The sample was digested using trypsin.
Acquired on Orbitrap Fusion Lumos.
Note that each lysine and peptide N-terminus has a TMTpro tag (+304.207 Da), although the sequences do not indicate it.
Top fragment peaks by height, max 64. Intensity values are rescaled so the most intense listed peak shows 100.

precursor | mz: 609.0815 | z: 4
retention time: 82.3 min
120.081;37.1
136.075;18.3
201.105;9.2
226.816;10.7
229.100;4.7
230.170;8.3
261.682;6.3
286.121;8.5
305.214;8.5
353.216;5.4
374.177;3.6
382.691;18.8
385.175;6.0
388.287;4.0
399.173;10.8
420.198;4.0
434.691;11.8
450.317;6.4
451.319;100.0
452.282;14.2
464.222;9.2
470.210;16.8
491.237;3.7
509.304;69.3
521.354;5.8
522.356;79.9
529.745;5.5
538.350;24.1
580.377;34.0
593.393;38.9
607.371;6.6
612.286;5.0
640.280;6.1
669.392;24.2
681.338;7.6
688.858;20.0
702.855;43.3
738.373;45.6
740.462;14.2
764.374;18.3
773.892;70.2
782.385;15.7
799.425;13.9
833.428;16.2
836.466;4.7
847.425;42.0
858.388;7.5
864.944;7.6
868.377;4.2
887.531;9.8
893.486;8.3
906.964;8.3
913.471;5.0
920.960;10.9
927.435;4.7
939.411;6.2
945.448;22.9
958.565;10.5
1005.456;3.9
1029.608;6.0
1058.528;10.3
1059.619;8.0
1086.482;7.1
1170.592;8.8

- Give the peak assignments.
  y1 451.32 | y2 522.36 | y2²⁺ 261.68 | y3 593.39 | y4 740.46 | y5 887.53 | y6 958.57 | y7 1029.61 | y13²⁺ 799.43 | y14²⁺ 864.94 | y15²⁺ 913.47 | b1 452.28 | b2 509.30 | b5 836.47 | b6 893.49 | b9 1170.59 | b11²⁺ 702.86 | b12²⁺ 738.37 | b13²⁺ 773.89 | b14²⁺ 847.43 | b15²⁺ 920.96 | a3 580.38 | internal PM-CO 201.11 | internal PM 229.10 | internal PMG 286.12 | F immonium 120.08 | Y immonium 136.08 | whole tag 305.21

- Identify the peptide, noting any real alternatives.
  1. FGVPMGYGGPHAAFFAAK 99%

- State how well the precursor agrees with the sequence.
  The theoretical value, m/z 609.0813, yields a relative error of +0.4 ppm.